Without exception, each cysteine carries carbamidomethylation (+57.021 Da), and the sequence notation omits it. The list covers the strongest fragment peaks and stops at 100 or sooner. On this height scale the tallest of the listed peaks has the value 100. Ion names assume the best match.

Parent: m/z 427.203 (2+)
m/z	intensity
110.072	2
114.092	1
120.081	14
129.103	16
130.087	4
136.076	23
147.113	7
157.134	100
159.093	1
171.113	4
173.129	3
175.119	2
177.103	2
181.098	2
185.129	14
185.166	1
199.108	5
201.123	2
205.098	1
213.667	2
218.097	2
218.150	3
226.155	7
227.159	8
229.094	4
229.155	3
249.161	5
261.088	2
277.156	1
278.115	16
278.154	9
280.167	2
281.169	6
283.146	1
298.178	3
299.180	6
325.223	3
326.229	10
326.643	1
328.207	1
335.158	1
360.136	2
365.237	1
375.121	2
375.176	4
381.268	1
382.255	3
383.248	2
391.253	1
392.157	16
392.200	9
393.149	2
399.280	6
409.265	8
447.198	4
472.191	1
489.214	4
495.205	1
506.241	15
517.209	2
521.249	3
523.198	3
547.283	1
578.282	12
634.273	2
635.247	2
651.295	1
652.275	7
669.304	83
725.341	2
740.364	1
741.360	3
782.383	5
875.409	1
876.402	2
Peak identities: immonium F = 120.08, y5+ = 578.28, y4+ = 521.25, y1+ = 175.12, y6+ = 725.34
Suggested sequence: AGFGSCVR 90%
Formula: C35H56N12O11S
Monoisotopic mass: 852.3912 Da
Share of listed intensity explained: 6%
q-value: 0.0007
Protein match: Laminin subunit alpha-2 isoform X1 (lama2, A0AC58I1T2)
Protein positions: 1476-1483
Taxon: Danio rerio
Measured neutral mass: 852.391 Da

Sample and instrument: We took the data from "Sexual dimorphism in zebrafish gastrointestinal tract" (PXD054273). Sample species: Danio rerio. The sample: material: gastrointestinal tract. Digestion was done with trypsin. Mass spectrometer: Q Exactive HF. Fragmentation method: HCD.